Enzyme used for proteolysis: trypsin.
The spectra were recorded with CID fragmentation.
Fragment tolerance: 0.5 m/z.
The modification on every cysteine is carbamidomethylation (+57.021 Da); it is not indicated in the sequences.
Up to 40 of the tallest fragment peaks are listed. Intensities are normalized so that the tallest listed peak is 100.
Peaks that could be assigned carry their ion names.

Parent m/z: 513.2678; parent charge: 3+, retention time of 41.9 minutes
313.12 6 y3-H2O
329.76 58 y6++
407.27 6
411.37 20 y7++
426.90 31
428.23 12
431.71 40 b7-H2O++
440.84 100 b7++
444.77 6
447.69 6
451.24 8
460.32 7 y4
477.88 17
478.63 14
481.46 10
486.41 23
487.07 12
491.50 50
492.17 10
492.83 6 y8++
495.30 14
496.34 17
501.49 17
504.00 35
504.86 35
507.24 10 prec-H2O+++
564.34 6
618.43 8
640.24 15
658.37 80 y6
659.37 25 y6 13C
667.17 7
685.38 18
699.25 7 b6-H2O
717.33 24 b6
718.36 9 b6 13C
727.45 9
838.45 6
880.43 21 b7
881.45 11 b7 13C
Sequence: THTLTYYPTEALK
Reliability: very likely
Chemical formula: C71H108N16O22
Precursor error: -0.5 ppm
Matched intensity: 52%
Cleavages seen: 4 of 12
Stretches of unproven order: T1-T5, P8-T9, E10-K13